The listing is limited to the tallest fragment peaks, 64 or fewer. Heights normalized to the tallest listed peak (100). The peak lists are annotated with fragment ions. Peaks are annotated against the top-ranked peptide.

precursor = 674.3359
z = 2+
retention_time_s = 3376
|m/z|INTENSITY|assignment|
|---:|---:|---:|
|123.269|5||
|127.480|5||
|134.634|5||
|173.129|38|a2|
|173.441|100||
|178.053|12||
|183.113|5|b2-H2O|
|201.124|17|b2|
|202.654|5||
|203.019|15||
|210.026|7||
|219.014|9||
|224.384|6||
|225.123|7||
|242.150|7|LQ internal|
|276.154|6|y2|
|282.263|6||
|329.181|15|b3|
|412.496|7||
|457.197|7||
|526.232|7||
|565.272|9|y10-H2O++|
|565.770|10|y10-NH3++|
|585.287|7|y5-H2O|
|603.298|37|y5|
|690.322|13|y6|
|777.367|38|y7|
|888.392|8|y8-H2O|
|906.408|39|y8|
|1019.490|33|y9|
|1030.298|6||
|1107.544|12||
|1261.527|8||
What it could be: {"SLQLESSPTEEK": "99%"}
Chemical formula: C56H94N14O24
Theoretical neutral mass: 1346.6565 Da
Precursor mass error: +0.5 ppm
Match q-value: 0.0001
Protein match: Kinesin-like protein KIF27 (Kif27, Q7M6Z4)
Order not fixed by the main ion series: S1-L2, P8-E10, E11-K12

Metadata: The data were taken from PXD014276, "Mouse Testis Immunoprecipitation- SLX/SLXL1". This one is from Mus musculus. Protein cleavage by trypsin. The experiment used HCD for fragmentation.